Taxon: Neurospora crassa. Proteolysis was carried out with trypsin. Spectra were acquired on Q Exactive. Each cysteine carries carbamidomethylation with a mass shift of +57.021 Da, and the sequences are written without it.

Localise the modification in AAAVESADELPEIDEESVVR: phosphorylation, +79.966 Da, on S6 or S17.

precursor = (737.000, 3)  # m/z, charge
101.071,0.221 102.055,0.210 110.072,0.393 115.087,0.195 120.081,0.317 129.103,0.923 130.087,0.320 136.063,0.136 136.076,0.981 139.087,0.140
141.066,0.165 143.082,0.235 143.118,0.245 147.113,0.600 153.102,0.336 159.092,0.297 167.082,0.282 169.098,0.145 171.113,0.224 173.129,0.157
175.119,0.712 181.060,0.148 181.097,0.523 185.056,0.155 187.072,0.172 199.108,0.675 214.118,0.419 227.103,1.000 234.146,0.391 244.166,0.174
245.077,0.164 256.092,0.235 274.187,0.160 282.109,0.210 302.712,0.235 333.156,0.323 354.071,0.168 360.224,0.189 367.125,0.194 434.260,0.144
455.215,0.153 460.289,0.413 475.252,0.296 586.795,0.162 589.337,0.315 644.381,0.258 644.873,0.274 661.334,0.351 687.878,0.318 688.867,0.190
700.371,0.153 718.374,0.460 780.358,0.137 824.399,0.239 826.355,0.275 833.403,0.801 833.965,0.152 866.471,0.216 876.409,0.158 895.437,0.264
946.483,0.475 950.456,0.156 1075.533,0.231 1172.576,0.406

The ion evidence from y6 at 718.374, y7 at 833.403 and y8 at 946.483 matches a modified S6 and not a modification on S17. S6 bears the modification, and the peptide is AAAVES(+79.97)ADELPEIDEESVVR.

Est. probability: 99%
Ions assigned: {"y7": 833.403, "y1": 175.119, "y8": 946.483, "y6": 718.374, "b3": 214.118, "y4": 460.289, "y10": 1172.576, "y5": 589.337, "b9-H3PO4": 826.355, "b2": 143.082, "y9": 1075.533, "immonium E": 102.055, "a2": 115.087, "int. S(+79.97)AD": 354.071, "y10++": 586.795, "y2": 274.187, "y6-H2O": 700.371, "int. DELP": 455.215}